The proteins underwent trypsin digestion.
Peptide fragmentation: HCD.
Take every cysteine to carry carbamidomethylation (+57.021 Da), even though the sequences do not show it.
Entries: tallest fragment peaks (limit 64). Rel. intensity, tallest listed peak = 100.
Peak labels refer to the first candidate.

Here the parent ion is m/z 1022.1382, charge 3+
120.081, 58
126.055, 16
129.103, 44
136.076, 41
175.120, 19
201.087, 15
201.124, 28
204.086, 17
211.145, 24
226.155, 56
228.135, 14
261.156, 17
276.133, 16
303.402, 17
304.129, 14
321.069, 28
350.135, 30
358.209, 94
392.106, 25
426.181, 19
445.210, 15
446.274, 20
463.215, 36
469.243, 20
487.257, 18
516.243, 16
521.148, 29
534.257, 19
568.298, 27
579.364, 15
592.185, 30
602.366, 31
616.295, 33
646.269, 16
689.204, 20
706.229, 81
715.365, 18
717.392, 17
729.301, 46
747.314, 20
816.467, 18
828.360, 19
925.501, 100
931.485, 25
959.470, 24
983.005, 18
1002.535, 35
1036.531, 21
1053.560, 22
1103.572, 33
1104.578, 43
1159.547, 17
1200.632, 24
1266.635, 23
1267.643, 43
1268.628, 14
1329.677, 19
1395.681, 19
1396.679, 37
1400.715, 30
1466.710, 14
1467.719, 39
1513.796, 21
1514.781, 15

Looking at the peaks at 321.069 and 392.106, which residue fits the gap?
Difference 71.037, in line with alanine (A) (residue mass 71.037).

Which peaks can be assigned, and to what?
261.156 (y2); 358.209 (y3); 487.257 (y4); 616.295 (y5); 715.365 (y6); 925.501 (y8); 1053.560 (y9); 1200.632 (y10); 1329.677 (y11); 1400.715 (y12); 1513.796 (y13); 321.069 (b2); 392.106 (b3); 521.148 (b4); 592.185 (b5); 706.229 (b6); 469.243 (y4-H2O); 1036.531 (y9-NH3); 689.204 (b6-NH3); 201.087 (int. AE); 201.124 (int. TV); 211.145 (int. PL); 226.155 (int. PK); 276.133 (int. FQ); 426.181 (int. PPAC); 568.298 (int. PLVEE); 646.269 (int. PPACYG); 120.081 (immonium F); 136.076 (immonium Y)

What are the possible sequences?
CCAEANPPACYGTVLAEFQPLVEEPKN
Assignment confidence: 99%

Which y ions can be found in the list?
y2, y3, y4, y5, y6, y8, y9, y10, y11, y12 and y13.

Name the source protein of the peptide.
Albumin (Alb, P07724, Mus musculus), residues 384 to 410.